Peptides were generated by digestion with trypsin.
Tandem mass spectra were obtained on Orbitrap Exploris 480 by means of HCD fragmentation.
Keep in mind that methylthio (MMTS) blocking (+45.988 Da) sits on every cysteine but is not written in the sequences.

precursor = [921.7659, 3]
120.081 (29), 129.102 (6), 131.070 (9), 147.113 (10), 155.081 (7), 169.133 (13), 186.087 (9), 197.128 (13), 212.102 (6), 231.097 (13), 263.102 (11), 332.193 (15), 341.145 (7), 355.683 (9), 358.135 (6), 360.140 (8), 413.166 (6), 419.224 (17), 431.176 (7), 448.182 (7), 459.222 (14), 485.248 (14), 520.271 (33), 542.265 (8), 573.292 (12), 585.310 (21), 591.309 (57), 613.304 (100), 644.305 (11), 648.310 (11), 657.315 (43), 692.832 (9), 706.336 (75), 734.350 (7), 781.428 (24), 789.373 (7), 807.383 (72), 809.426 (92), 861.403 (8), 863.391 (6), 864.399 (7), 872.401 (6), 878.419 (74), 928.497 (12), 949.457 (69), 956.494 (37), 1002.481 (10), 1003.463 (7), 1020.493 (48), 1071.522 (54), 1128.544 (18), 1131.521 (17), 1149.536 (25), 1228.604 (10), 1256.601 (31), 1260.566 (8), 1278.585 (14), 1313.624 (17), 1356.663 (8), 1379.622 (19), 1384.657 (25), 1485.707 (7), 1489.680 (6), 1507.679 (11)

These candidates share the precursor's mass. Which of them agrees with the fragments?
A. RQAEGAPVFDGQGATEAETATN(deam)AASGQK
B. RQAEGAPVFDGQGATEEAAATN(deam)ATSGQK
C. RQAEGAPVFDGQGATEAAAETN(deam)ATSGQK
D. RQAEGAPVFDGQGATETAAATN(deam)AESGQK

Answer B: RQAEGAPVFDGQGATEEAAATN(deam)ATSGQK. Matched ions (b and y): 22 for A, 29 for B, 25 for C and 21 for D.

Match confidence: 99%
Identified fragments:
613.304,b6
809.426,b8
706.336,y7
878.419,y9
807.383,y8
949.457,y10
591.309,y6
1071.522,b10
1020.493,y11
657.315,b13^2+
956.494,b9
520.271,y5
1256.601,b12
120.081,imm. F
1149.536,y12
1384.657,b14
781.428,a8
585.310,a6
1379.622,y14
1128.544,b11
419.224,y4
1313.624,b13
1131.521,y12-H2O
332.193,y3
1278.585,y13
459.222,internal-PVFD
485.248,b4
231.097,internal-TE
197.128,internal-PV
169.133,internal-PV-CO
573.292,y6-H2O
928.497,a9
1507.679,y16
644.305,internal-PVFDGQ
263.102,internal-FD
648.310,b13-H2O^2+
1228.604,a12
147.113,y1
1002.481,y11-H2O
186.087,internal-GQ
692.832,b14^2+
355.683,b7^2+
360.140,internal-TEE
1260.566,y13-H2O
1356.663,a14
542.265,b5
431.176,internal-ATEE
448.182,internal-FDGQ
1485.707,b15
1003.463,y11-NH3
789.373,y8-H2O
734.350,b15-H2O^2+
1489.680,y16-H2O
872.401,b17^2+
863.391,b17-H2O^2+
358.135,internal-DGQG
129.102,y1-H2O